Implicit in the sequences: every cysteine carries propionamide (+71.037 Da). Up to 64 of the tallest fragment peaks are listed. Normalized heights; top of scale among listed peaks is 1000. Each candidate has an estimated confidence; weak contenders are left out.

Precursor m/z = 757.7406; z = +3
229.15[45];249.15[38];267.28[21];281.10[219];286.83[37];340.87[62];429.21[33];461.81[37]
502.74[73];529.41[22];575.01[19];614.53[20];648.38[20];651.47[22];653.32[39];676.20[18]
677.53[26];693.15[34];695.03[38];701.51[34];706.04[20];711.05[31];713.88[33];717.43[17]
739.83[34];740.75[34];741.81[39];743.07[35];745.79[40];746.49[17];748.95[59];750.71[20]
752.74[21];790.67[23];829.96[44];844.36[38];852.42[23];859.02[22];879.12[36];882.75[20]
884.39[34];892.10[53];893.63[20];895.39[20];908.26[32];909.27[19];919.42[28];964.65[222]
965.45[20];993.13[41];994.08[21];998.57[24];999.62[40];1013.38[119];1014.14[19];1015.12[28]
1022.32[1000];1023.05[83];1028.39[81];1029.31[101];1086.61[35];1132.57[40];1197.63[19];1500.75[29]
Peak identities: b18^2 at 1022.32; b17^2 at 964.65; b18-H2O^2 or b18-NH3^2 at 1013.38; y18^2 at 1028.39; y2 at 229.15; y17^2 at 993.13; b16^2 at 908.26; b14 at 1500.75; y16^2 at 919.42; a6 at 648.38
Top hit: TNAFLESIGKKPVDWQIDPL
Confidence: 99%
Modifications: none; Molecular formula: C105H163N25O31; Error: +2.3 ppm; Explained intensity: 45%; Cleavages seen: 7 of 19; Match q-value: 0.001; Protein match: Uracil-DNA glycosylase (ung, A0A4V1GM20); Residues: 206-225; Observed mass: 2270.200 Da; Order not shown by the fragments: T1-N2, L5-D14, W15-Q16, P19-L20

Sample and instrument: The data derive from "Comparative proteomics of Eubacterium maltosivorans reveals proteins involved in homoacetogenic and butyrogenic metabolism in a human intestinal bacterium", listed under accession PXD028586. The sample was obtained from Eubacterium maltosivorans. Sample conditions: material: cells; time: late exponential phase. The protease used was trypsin. Spectra from LTQ Orbitrap, fragmentation method CID. MS2 resolution: low (0.5 m/z tolerance).